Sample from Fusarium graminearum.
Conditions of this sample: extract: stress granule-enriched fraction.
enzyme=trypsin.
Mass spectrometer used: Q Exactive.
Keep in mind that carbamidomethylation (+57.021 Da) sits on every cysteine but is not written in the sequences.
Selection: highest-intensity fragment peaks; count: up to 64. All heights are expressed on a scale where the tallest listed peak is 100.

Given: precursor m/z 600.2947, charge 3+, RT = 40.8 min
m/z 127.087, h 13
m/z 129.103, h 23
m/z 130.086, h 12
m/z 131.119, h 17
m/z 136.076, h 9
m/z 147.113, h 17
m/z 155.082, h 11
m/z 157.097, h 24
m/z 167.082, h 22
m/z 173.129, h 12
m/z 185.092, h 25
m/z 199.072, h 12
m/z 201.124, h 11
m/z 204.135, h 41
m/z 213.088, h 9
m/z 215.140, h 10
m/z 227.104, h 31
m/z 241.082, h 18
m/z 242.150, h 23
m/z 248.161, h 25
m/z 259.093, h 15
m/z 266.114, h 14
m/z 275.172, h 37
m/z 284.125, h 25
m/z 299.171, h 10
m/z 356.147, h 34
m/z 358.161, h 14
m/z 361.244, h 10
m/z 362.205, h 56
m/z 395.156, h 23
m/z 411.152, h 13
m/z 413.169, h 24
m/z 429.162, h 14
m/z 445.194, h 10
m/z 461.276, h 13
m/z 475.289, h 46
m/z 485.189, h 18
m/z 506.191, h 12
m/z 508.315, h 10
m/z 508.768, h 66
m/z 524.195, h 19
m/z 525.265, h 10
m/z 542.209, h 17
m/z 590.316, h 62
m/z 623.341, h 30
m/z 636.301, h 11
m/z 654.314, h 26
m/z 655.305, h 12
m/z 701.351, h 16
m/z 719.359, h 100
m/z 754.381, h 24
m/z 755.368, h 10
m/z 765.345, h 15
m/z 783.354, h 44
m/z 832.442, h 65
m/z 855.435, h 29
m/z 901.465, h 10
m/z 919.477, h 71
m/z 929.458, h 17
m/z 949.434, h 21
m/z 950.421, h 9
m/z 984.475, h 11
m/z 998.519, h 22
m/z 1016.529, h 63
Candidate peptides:
  LQGPEEEPSLEDLSAGK (prob. 99%)
Monoisotopic mass: 1797.8632 Da
Explained intensity: 78%
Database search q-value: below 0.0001
Species: Gibberella zeae
Measured neutral mass: 1797.862 Da
Residues whose order the peaks leave open: L1-Q2, P4-E5
Assigned peaks: 127.087: internal GP-28, 129.103: y1-18, 130.086: y1-17, 147.113: y1, 155.082: internal GP, 157.097: internal PS-28, 167.082: internal PS-18, 173.129: internal SL-28, 185.092: internal PS, 201.124: internal SL, 204.135: y2, 227.104: internal PE, 241.082: internal EE-18, 242.150: b2, 259.093: internal EE, 266.114: internal GPE-18, 275.172: y3, 284.125: internal GPE, 299.171: b3, 356.147: internal PEE, 358.161: internal LED, 362.205: y4, 413.169: internal GPEE, 445.194: internal SLED, 475.289: y5, 485.189: internal PEEE, 508.768: y10^2+, 525.265: b5, 590.316: y6, 636.301: b6-18, 654.314: b6, 701.351: y7-18, 719.359: y7, 765.345: b7-18, 783.354: b7, 832.442: y8, 901.465: y9-18, 919.477: y9, 949.434: b9-18, 950.421: b9-17, 998.519: y10-18, 1016.529: y10